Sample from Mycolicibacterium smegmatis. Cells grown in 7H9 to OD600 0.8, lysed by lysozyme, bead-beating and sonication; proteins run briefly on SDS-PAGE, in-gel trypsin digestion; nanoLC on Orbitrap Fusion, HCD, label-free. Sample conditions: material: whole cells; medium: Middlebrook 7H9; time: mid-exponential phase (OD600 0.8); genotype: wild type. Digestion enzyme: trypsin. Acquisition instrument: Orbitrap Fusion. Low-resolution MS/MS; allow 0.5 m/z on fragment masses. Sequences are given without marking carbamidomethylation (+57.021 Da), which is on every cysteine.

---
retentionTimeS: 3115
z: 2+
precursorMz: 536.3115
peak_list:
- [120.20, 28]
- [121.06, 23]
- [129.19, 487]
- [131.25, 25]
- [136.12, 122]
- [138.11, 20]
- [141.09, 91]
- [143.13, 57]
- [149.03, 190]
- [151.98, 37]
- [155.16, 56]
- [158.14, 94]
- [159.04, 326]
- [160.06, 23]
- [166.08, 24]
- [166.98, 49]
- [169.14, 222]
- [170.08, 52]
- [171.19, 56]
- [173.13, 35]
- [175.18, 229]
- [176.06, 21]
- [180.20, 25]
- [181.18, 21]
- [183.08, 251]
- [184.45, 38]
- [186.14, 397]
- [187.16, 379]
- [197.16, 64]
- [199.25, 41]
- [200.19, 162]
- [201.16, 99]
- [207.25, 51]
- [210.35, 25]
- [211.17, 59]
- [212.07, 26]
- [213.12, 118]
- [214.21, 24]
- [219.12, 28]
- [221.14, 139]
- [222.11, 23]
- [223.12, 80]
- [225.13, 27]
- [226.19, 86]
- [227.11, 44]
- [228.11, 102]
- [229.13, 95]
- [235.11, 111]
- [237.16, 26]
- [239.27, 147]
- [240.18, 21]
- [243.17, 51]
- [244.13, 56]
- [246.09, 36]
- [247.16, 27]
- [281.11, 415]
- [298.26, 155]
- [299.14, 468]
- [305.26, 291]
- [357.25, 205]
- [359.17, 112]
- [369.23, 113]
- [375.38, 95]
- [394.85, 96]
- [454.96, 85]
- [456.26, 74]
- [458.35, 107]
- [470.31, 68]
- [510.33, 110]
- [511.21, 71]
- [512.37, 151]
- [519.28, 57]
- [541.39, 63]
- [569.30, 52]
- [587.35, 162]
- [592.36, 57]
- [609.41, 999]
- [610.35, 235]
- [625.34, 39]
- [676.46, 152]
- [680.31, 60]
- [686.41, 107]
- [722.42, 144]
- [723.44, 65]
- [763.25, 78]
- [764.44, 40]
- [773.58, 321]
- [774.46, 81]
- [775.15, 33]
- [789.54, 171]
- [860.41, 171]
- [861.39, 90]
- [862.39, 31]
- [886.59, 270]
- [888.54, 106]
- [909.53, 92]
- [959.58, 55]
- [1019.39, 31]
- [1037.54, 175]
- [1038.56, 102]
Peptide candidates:
- GQLSVEVLAR 99%
Modifications: none
Chemical formula: C46H82N14O15
Monoisotopic mass: 1070.6084 Da
Intensity explained: 28%
Backbone bonds with an ion: 7 of 9
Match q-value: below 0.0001
From protein: Glucose-1-phosphate thymidylyltransferase (rmlA, A0QPF9)
Protein positions: 207-216
Species: Mycolicibacterium smegmatis
Neutral mass: 1070.608 Da
Residues whose order the peaks leave open: G1-Q2, L8-A9
Peaks accounted for: 299.14 (b(3)) | 281.11 (b(3)-H2O) | 186.14 (b(2)) | 773.58 (y(7)) | 886.59 (y(8)) | 175.18 (y(1)) | 169.14 (b(2)-NH3) | 587.35 (y(5)) | 369.23 (b(4)-NH3) | 359.17 (y(3)) | 686.41 (y(6)) | 458.35 (y(4)) | 228.11 (y(2)-H2O) | 158.14 (a(2) or y(1)-NH3) | 774.46 (y(7) 13C) | 569.30 (y(5)-H2O)